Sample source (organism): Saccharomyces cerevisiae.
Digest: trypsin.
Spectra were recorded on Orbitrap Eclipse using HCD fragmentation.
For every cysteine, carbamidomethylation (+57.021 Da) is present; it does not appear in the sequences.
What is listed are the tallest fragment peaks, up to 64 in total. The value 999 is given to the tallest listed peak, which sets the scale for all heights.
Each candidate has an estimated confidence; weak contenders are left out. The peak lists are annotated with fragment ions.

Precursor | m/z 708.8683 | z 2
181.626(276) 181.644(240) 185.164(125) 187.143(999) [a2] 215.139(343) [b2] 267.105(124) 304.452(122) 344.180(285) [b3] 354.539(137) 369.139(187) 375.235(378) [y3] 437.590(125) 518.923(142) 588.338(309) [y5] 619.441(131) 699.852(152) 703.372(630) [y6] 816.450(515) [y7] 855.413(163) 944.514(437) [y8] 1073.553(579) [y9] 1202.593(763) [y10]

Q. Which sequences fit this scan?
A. TLEEQIDNVSLR
Confidence in the match: 0.99
Could also be: n/a

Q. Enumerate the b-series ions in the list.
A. b2 and b3.

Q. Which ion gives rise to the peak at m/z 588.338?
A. m/z 588.338 corresponds to y5, i.e. the last 5 residues (NVSLR), charge 1+.

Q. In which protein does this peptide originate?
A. HSP70 co-chaperone SNL1 (SNL1, P40548), residues 69 to 80.

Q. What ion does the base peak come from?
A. That's a2 at m/z 187.143, in other words the first 2 residues (TL), charge 1+, minus CO.